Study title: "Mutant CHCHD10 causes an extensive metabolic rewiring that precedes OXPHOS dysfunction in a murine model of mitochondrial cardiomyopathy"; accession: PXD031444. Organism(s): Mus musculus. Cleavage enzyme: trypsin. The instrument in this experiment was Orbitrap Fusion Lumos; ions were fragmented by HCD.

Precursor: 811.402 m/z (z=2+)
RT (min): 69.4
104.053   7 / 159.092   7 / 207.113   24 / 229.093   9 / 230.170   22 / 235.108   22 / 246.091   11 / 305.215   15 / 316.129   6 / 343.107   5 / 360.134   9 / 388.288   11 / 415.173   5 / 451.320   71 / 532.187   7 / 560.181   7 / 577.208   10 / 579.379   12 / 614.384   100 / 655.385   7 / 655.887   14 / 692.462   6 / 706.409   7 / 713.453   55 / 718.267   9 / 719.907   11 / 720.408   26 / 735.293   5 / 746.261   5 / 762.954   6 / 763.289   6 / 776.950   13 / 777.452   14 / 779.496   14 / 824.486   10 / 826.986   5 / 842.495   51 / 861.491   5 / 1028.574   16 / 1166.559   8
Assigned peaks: imm M = 104.053 | imm W = 159.092 | a2+ = 207.113 | internal-NN = 229.093 | b2+ = 235.108 | internal-MN = 246.091 | tag ion = 305.215 | internal-WE = 316.129 | internal-MNN = 360.134 | internal-NNW = 415.173 | y1+ = 451.320 | b5-NH3+ = 577.208 | y2+ = 614.384 | y3+ = 713.453 | b6-NH3+ = 763.289 | y4-H2O+ = 824.486 | y4+ = 842.495 | y5+ = 1028.574
Possible peptides:
1. SFMNNWEVYK[TMTpro] (99%)
Modified residues: a TMTpro tag on K10; Matched intensity: 66%; Bond coverage: 6 of 9; Source protein: ATP-dependent 6-phosphofructokinase, muscle type (Pfkm, P47857); Residues: 377-386; Organism: Mus musculus; Neutral mass: 1620.789 Da; Order not shown by the fragments: S1-F2, M3-N5